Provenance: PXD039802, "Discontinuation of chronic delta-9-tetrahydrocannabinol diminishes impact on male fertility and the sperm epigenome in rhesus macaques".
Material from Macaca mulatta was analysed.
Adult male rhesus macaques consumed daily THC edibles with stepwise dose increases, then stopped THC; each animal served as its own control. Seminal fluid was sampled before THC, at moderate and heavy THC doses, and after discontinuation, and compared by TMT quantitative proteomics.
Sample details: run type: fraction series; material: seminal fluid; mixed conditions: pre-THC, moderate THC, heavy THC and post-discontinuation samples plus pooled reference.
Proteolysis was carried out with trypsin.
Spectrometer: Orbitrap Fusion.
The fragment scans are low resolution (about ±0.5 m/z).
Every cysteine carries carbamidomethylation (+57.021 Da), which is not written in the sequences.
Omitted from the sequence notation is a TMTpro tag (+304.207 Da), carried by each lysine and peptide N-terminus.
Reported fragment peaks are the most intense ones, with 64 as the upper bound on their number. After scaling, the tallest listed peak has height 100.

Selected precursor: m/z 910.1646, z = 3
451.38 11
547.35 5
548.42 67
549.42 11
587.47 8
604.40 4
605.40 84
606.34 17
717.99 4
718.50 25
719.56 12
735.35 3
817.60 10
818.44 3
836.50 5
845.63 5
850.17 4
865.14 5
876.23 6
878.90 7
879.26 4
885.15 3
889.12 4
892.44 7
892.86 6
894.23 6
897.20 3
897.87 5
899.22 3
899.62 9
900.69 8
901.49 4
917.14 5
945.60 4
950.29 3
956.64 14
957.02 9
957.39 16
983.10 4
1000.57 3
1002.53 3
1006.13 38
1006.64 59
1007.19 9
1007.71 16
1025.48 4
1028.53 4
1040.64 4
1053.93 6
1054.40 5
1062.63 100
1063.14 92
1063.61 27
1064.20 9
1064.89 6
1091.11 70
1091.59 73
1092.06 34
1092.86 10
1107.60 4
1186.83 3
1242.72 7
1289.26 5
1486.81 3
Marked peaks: 451.38 -> y1 +K, 548.42 -> y2 +P, 605.40 -> y3 +G, 718.50 -> y4 +L, 817.60 -> y5 +V, 945.60 -> y6 +Q, 1486.81 -> y11, 892.44 -> b14++, 956.64 -> b15++ +Q, 1006.13 -> b16++ +V, 1062.63 -> b17++ +L, 1091.11 -> b18++ +G, 587.47 -> y3-H2O, 549.42 -> y2 iso1, 606.34 -> y3 iso1, 719.56 -> y4 iso1, 818.44 -> y5 iso1
Top candidate: VHVSEEGAEPEAMLQVLGPK
Confidence: highly likely
Modified residues: only the fixed ones; Monoisotopic mass: 2727.4762 Da; Explained intensity: 48%; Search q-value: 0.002